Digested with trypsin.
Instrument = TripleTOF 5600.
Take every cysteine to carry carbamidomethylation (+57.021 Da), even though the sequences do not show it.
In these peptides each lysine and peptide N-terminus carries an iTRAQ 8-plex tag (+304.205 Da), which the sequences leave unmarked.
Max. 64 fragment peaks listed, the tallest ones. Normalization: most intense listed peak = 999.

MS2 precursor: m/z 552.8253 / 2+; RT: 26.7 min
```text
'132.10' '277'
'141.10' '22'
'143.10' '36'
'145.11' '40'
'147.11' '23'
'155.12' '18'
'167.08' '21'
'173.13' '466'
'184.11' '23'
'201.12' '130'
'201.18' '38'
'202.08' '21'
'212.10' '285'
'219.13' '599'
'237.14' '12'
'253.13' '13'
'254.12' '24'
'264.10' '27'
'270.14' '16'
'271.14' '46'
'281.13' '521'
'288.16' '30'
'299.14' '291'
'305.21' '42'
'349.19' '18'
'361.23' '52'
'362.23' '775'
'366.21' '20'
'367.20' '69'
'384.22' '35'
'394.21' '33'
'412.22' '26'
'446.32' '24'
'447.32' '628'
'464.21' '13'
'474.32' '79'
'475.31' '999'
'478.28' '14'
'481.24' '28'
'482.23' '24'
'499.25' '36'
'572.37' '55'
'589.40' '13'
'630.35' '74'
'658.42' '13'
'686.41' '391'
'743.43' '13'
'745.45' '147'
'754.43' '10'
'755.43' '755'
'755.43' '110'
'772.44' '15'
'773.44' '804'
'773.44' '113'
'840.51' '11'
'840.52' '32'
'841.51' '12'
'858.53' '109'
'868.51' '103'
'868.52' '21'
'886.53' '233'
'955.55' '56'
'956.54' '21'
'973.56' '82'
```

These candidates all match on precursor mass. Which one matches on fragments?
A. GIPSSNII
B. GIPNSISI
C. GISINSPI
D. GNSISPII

Answer: B
Matched fragment ions of the b and y series: 7 for A, 11 for B, 6 for C and 4 for D.

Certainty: confident, 99%
Assigned peaks:
475.31: b2+
362.23: b1+
447.32: a2+
219.13: y2+
281.13: PNS-H2O internal
686.41: b4+
299.14: PNS internal
212.10: PN internal
132.10: y1+
886.53: b6+
745.45: a5+
201.12: y2-H2O+
773.44: b5+
755.43: b5-H2O+
858.53: a6+
973.56: b7+
630.35: y6+
955.55: b7-H2O+
572.37: b3+
305.21: whole tag
499.25: PNSIS internal
412.22: IPNS internal
184.11: PN-CO internal
868.52: b6-H2O+
956.54: b7-NH3+
202.08: NS internal
743.43: y7+
658.42: a4+